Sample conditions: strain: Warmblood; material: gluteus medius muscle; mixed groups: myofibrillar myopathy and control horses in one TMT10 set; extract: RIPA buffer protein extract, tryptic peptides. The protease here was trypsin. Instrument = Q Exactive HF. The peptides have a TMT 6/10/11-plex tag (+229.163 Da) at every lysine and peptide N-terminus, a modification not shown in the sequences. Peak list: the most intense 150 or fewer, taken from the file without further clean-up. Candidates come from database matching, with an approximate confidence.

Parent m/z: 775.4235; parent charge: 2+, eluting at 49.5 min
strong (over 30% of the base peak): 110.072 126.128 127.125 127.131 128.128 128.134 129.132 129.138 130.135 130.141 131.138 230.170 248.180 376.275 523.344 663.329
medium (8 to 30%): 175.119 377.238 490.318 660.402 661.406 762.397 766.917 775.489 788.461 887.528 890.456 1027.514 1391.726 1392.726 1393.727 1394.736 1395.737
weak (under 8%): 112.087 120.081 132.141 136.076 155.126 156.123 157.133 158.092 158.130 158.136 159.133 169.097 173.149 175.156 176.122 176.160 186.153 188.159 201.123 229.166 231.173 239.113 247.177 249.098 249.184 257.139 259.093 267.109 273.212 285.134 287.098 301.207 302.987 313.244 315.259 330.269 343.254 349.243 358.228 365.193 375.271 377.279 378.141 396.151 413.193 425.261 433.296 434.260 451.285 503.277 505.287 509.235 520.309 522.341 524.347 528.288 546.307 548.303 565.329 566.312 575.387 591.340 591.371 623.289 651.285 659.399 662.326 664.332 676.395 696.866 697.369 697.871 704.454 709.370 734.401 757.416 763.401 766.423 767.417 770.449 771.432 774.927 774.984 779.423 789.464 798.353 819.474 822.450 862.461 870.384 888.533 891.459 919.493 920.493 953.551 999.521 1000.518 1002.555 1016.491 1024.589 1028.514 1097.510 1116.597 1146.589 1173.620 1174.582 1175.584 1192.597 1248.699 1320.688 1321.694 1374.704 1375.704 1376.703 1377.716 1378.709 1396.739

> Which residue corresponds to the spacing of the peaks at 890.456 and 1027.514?
gap=137.058; residue=histidine (H); residue mass=137.059

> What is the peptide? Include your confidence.
FGNDVQHFK, probability 99%

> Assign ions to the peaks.
ion	m/z
imm. H	110.072
imm. F	120.081
reporter	126.128
reporter	127.125
reporter	127.131
reporter	128.128
reporter	128.134
reporter	129.132
reporter	129.138
reporter	130.135
reporter	130.141
reporter	131.138
reporter 13C	132.141
cleaved tag	230.170
cleaved tag 13C	231.173
HF-CO internal	257.139
HF internal	285.134
GND internal	287.098
a1	349.243
VQH internal	365.193
y1	376.275
b1	377.238
y1 13C	377.279
QHF internal	413.193
b2	434.260
a3	520.309
y2	523.344
y2 13C	524.347
b3	548.303
y3	660.402
y3 13C	661.406
b4	663.329
b4 13C	664.332
a5	734.401
b5	762.397
b5 13C	763.401
p-H2O++	766.423
p-NH3++	766.917
p-NH3++ 13C	767.417
y4-H2O	770.449
y4-NH3	771.432
y4	788.461
y4 13C	789.464
a6	862.461
y5	887.528
y5 13C	888.533
b6	890.456
b6 13C	891.459
a7	999.521
a7 13C	1000.518
y6	1002.555
b7	1027.514
b7 13C	1028.514
y7	1116.597
a8	1146.589
y8	1173.620
b8	1174.582
b8 13C	1175.584

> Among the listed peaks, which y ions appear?
y1, y2, y3, y4, y5, y6, y7 and y8.